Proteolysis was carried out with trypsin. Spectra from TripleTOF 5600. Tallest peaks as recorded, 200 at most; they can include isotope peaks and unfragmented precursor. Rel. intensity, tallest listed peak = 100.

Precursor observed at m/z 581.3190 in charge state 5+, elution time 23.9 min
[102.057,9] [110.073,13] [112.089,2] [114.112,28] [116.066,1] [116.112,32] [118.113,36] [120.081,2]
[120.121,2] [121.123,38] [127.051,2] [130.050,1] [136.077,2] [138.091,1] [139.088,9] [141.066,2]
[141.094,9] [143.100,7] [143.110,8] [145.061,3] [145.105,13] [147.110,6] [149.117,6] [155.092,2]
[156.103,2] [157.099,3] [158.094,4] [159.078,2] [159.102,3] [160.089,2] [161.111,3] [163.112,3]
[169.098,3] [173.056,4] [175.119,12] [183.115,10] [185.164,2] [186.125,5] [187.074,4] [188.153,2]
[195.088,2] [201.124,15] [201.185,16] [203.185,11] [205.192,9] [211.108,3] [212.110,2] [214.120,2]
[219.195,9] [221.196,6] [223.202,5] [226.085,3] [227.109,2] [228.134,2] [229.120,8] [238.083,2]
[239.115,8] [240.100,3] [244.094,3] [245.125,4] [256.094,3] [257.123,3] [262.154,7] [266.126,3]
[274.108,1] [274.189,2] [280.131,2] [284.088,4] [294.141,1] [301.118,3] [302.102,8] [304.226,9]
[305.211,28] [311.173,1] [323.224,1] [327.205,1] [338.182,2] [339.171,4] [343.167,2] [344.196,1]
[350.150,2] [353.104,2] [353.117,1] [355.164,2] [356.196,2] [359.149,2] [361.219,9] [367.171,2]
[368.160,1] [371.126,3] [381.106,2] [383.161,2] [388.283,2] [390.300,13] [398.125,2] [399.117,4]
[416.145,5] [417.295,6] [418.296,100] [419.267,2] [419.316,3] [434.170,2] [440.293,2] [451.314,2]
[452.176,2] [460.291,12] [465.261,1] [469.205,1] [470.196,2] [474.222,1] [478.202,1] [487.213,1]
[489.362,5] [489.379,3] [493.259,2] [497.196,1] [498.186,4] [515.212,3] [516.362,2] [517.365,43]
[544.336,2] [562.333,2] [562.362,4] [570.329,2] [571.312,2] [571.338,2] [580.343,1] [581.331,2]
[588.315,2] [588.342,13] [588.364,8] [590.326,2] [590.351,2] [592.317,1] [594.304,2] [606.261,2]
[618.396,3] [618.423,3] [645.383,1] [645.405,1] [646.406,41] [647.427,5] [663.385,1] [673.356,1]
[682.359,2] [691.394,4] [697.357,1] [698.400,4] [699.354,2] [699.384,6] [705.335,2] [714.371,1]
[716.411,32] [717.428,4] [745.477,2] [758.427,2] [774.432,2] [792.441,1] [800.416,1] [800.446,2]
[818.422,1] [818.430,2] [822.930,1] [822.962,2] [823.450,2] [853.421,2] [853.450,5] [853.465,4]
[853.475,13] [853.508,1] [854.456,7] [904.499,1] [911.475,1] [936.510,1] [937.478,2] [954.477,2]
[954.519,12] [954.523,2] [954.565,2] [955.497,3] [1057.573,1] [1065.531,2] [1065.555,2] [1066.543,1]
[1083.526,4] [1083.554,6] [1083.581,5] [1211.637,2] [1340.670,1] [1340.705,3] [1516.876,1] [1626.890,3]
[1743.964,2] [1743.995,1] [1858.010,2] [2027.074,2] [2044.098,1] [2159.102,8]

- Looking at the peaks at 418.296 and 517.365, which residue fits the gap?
  Gap 99.069: valine (V), residue mass 99.068.

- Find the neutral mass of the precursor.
  In daltons, 2901.559, from (m/z − 1.00728) × 5.

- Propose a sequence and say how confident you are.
  (+304.21)-LVEVNGENVEK(+304.21)ETHQQVVSR
ID confidence: firm

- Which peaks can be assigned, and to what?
  102.06 is imm E, 110.07 is imm H, 114.11 is reporter, 116.11 is reporter, 118.11 is reporter, 120.12 is reporter, 121.12 is reporter, 158.09 is y1-NH3, 175.12 is y1, 186.13 is int. VN-CO, 201.12 is int. VE-CO, 211.11 is int. VE-H2O, 214.12 is int. VN, 228.13 is int. QV, 229.12 is int. VE, 239.12 is int. TH, 244.09 is int. EN, 245.13 is y2-NH3, 257.12 is int. QQ, 262.15 is y2, 266.13 is int. HQ, 305.21 is whole tag, 327.21 is int. QVV, 344.20 is y3-NH3, 361.22 is y3, 367.17 is int. THQ, 390.30 is a1, 418.30 is b1, 460.29 is y4, 489.38 is a2, 517.37 is b2, 570.33 is y5-H2O, 571.31 is y5-NH3, 588.34 is y5, 618.42 is a3, 646.41 is b3, 691.39 is int. EK(+304.21)E, 698.40 is y6-H2O, 699.38 is y6-NH3, 716.41 is y6, 745.48 is b4, 758.43 is y10(2+), 792.44 is int. EK(+304.21)ET, 822.96 is y11(2+), 853.47 is y7, 936.51 is y8-H2O, 937.48 is y8-NH3, 954.52 is y8, 1065.56 is y9-H2O, 1083.55 is y9, 1626.89 is y11-H2O, 1743.96 is y12, 1858.01 is y13, 2027.07 is y15-NH3, 2044.10 is y15

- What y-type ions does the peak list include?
  y1, y2, y3, y4, y5, y6, y7, y8, y9, y10, y11, y12, y13 and y15.

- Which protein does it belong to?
  Na(+)/H(+) exchange regulatory cofactor NHE-RF (SLC9A3R1, A0ABI8AF27), residues 59 to 78.

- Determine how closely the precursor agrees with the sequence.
  Taking 581.3227 as the calculated m/z, the error equals -6.3 ppm.